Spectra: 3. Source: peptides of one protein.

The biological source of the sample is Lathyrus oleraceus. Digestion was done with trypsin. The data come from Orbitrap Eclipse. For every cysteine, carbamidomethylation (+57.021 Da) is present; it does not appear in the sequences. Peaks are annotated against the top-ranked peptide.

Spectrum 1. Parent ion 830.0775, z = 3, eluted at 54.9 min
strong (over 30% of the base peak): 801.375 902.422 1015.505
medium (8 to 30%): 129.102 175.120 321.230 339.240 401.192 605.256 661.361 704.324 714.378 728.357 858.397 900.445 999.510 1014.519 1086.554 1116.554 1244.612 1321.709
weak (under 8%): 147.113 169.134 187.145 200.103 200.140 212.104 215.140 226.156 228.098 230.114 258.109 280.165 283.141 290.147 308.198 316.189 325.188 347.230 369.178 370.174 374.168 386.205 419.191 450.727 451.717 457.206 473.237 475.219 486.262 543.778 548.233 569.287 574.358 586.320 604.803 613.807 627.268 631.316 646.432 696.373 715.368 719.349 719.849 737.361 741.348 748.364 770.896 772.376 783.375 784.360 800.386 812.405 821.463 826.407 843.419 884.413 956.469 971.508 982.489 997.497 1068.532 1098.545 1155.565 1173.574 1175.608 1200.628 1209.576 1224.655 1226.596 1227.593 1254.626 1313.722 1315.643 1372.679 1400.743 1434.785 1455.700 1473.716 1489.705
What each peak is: 175.120 y1, 290.147 y2, 419.191 y3, 548.233 y4, 605.256 y5, 704.324 y6, 801.375 y7, 401.192 y7 2+, 902.422 y8, 451.717 y8 2+, 1015.505 y9, 1116.554 y10, 1315.643 y12, 1489.705 y14, 200.140 b2, 386.205 b4, 473.237 b5, 586.320 b6, 714.378 b7, 843.419 b8, 900.445 b9, 450.727 b9 2+, 999.510 b10, 1086.554 b11, 543.778 b11 2+, 1173.574 b12, 1244.612 b13, 1372.679 b14, 1473.716 b15, 737.361 b15 2+, 783.375 y7-H2O, 784.360 y7-NH3, 884.413 y8-H2O, 997.497 y9-H2O, 1098.545 y10-H2O, 369.178 b4-NH3, 569.287 b6-NH3, 696.373 b7-H2O, 826.407 b8-NH3, 982.489 b10-NH3, 1068.532 b11-H2O, 1155.565 b12-H2O, 1226.596 b13-H2O, 1227.593 b13-NH3, 613.807 b13-H2O 2+, 1455.700 b15-H2O, 728.357 b15-H2O 2+, 187.145 internal TI-CO, 200.103 internal AQ, 212.104 internal QT-H2O, 215.140 internal TI, 230.114 internal QT, 258.109 internal QE, 316.189 internal TIT, 374.168 internal SSAQ, 627.268 internal PVGEED
Best candidate: AKADSLQEGVSSAQTITPVGEEDR (prob. 0.98)

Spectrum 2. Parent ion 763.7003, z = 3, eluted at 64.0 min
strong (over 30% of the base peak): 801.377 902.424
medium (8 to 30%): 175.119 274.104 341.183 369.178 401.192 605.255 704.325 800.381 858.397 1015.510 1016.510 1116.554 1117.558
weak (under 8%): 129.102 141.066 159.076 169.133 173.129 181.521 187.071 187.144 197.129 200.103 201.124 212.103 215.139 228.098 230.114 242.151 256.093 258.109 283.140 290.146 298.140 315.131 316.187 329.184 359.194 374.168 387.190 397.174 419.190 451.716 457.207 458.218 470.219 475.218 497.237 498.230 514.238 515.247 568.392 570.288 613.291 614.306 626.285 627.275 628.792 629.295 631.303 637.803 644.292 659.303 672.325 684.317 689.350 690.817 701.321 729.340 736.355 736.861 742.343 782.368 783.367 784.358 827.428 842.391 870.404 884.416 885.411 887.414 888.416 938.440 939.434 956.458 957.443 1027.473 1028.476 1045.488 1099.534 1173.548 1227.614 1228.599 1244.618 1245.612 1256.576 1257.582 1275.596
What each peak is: 175.119 y1, 290.146 y2, 419.190 y3, 605.255 y5, 704.325 y6, 801.377 y7, 401.192 y7 2+, 902.424 y8, 451.716 y8 2+, 1015.510 y9, 1116.554 y10, 1244.618 y11, 187.071 b2, 274.104 b3, 387.190 b4, 515.247 b5, 644.292 b6, 800.381 b8, 887.414 b9, 1045.488 b11, 1173.548 b12, 784.358 y7-NH3, 884.416 y8-H2O, 1099.534 y10-NH3, 736.355 y14-H2O 2+, 256.093 b3-H2O, 369.178 b4-H2O, 497.237 b5-H2O, 626.285 b6-H2O, 782.368 b8-H2O, 1027.473 b11-H2O, 1256.576 b13-H2O, 159.076 a2, 359.194 a4, 169.133 internal PV-CO, 173.129 internal SL-CO, 187.144 internal TI-CO, 197.129 internal PV, 200.103 internal AQ, 201.124 internal SL, 212.103 internal QT-H2O, 215.139 internal TI, 230.114 internal QT, 242.151 internal LQ, 258.109 internal QE, 315.131 internal QEG, 316.187 internal TIT, 329.184 internal SLQ, 374.168 internal SSAQ, 736.861 y14-H2O 2+ 13C, 885.411 y8-H2O 13C, 1016.510 y9 13C, 1117.558 y10 13C, 1245.612 y11 13C
Best candidate: ADSLQEGVSSAQTITPVGEEDR (prob. 0.99)

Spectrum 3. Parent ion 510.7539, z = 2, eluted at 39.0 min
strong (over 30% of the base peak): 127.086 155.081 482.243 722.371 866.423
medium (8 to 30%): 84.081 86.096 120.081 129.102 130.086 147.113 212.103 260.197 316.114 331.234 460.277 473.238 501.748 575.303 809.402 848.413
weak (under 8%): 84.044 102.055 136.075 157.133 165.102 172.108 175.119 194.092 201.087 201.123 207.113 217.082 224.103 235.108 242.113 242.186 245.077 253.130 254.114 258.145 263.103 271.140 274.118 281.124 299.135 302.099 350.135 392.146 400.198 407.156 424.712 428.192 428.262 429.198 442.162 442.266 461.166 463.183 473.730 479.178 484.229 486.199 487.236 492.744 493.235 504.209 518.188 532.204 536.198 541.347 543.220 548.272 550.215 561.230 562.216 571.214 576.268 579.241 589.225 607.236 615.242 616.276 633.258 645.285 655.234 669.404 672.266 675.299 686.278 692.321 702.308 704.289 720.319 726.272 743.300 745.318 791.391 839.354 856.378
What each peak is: 147.113 y1, 260.197 y2, 331.234 y3, 460.277 y4, 575.303 y5, 722.371 y6, 809.402 y7, 866.423 y8, 482.243 y9 2+, 155.081 b2, 212.103 b3, 299.135 b4, 561.230 b6, 129.102 y1-H2O, 130.086 y1-NH3, 242.186 y2-H2O, 442.266 y4-H2O, 791.391 y7-H2O, 848.413 y8-H2O, 424.712 y8-H2O 2+, 473.238 y9-H2O 2+, 473.730 y9-NH3 2+, 194.092 b3-H2O, 281.124 b4-H2O, 428.192 b5-H2O, 543.220 b6-H2O, 672.266 b7-H2O, 743.300 b8-H2O, 856.378 b9-H2O, 127.086 a2, 271.140 a4, 501.748 parent-H2O 2+, 201.087 internal EA, 207.113 internal SF-CO, 217.082 internal DE-CO, 224.103 internal PGS-H2O, 235.108 internal SF, 242.113 internal PGS, 245.077 internal DE, 263.103 internal FD, 316.114 internal DEA, 350.135 internal SFD, 392.146 internal FDE, 407.156 internal GSFD, 429.198 internal DEAL, 463.183 internal FDEA, 479.178 internal SFDE, 504.209 internal PGSFD, 84.044 E-H2O immonium, 84.081 K-NH3 immonium, 86.096 L/I immonium, 102.055 E immonium, 120.081 F immonium
Best candidate: GPGSFDEALK (prob. 0.99)

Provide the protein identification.
LETM1-like protein (KIW84_062264, A0A9D4W7Y5, Pisum sativum).

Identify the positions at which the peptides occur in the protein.
GPGSFDEALK (566-575), AKADSLQEGVSSAQTITPVGEEDR (629-652), ADSLQEGVSSAQTITPVGEEDR (631-652).

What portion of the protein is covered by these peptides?
Coverage = 34/905 residues = 4%.